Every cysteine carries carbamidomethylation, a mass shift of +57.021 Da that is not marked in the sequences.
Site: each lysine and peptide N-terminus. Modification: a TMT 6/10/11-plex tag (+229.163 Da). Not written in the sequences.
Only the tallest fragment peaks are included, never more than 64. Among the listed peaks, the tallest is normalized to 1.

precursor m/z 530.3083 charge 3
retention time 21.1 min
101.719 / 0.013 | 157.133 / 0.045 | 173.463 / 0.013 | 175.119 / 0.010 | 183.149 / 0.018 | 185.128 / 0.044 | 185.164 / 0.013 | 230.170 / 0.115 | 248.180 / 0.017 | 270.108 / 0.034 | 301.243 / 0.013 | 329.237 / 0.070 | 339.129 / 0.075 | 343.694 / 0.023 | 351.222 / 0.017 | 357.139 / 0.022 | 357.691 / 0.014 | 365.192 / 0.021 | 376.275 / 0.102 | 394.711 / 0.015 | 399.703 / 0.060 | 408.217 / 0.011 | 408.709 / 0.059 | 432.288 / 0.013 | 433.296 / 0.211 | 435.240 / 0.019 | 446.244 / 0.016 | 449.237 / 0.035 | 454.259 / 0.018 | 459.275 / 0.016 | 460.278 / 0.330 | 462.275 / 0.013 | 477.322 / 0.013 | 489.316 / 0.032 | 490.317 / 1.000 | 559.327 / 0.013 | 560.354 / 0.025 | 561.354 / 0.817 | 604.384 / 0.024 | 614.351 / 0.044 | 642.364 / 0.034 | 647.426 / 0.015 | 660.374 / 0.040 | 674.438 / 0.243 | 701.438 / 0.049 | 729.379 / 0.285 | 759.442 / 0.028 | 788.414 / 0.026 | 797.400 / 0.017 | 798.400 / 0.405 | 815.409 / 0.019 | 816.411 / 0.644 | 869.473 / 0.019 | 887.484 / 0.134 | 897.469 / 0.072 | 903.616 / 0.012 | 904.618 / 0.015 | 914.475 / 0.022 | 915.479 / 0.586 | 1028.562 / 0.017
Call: VMPGDSVIAGGK
ID confidence: 99%
Modifications: only the fixed ones; Chemical formula: C64[13C]8H123N15[15N]2O20S; Error: -1.8 ppm; Cleavages seen: 10 of 11; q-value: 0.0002; From protein: 5-methyltetrahydropteroyltriglutamate-homocysteine S-methyltransferase-like protein (CTHT_0007760, G0RYS8); Protein positions: 109-120; Observed mass: 1587.903 Da
Assigned peaks:
* 157.133 = int IA-CO
* 185.128 = int IA
* 230.170 = tag ion
* 270.108 = int PGD
* 301.243 = a1
* 329.237 = b1
* 357.139 = int PGDS
* 376.275 = y1
* 433.296 = y2
* 460.278 = b2
* 490.317 = y3
* 561.354 = y4
* 614.351 = b4
* 674.438 = y5
* 729.379 = b5
* 788.414 = a6
* 798.400 = b6-H2O
* 816.411 = b6
* 887.484 = a7
* 897.469 = b7-H2O
* 915.479 = b7
* 1028.562 = b8

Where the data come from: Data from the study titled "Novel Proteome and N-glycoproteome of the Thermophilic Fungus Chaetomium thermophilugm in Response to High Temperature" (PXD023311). The sample derives from Thermochaetoides thermophila. Experimental condition: strain: CGMCC 3.17990; material: mycelium; medium: CCM medium; time: 3 days growth; temperature: 30, 50 and 55 °C mixed in one TMT set; fraction: 9. Proteins were proteolysed with trypsin. Recorded with HCD fragmentation (instrument: Q Exactive Plus).